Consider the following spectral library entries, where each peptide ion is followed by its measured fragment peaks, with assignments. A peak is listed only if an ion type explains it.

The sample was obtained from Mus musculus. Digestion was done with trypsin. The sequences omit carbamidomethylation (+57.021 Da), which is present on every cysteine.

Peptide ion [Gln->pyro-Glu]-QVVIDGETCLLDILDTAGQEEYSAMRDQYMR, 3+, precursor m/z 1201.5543
175.118 = 12 y1
185.165 = 17 int. VI-28
213.158 = 9 int. VI
229.118 = 12 int. ID
282.180 = 17 a3
286.139 = 19 int. IDG
302.097 = 11 int. DGE
310.176 = 56 b3
328.187 = 28 int. VID
395.264 = 28 a4
415.180 = 14 int. IDGE
423.259 = 41 b4
538.285 = 16 b5
595.307 = 13 b6
597.284 = 37 y4
660.793 = 9 y10^2
724.353 = 22 b7
725.319 = 10 y11^2
825.399 = 14 b8
882.370 = 27 y14^2
917.887 = 15 y15^2
968.419 = 100 y16^2
1025.932 = 52 y17^2
1082.474 = 66 y18^2
1139.019 = 67 y19^2
1196.532 = 94 y20^2
1253.074 = 69 y21^2
1309.617 = 38 y22^2
1389.638 = 36 y23^2
1440.146 = 62 y24^2
1533.176 = 50 y26^2
1581.684 = 11 y27-18^2
1590.687 = 35 y27^2
Confidence in the match: secure